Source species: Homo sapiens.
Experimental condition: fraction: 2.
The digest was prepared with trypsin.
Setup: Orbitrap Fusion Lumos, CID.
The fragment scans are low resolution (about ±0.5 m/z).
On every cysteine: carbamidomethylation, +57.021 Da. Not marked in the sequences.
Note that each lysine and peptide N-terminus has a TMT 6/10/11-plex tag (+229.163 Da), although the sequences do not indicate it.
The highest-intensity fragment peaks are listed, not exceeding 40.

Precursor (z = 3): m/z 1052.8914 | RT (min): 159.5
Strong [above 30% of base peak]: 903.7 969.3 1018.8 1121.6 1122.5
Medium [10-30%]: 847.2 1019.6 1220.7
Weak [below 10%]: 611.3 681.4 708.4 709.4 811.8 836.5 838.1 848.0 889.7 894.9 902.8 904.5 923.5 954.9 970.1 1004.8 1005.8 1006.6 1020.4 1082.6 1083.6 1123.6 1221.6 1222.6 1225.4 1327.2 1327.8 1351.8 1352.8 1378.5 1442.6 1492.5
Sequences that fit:
  N[Deamidated]HVQPYIPSILEALMVPTSQGFTEVR | highly likely
  NHVQ[Deamidated]PYIPSILEALMVPTSQGFTEVR | less likely
The doubt is over which residue is modified.
Mods: deamidation on N1 | Chemical formula: C140[13C]4H227N34[15N]O42S | Monoisotopic mass: 3155.6528 Da | Error: -0.1 ppm | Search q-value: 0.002 | Measured neutral mass: 3155.652 Da | Residues whose order the peaks leave open: N1-I7, P8-I10, L11-A13, P17-T18, G21-F22, T23-E24, V25-R26
What each peak is, taking the likeliest candidate: 708.4 [y6], 836.5 [y7], 923.5 [y8], 1121.6 [y10], 1220.7 [y11], 889.7 [y16²⁺], 1082.6 [b7], 847.2 [b13²⁺], 903.7 [b14²⁺], 1018.8 [b16²⁺], 1327.2 [b22²⁺], 1442.6 [b24²⁺], 838.1 [b13-H2O²⁺], 969.3 [b15²⁺ or b6], 1083.6 [b7 13C], 1122.5 [y10 13C], 1221.6 [y11 13C]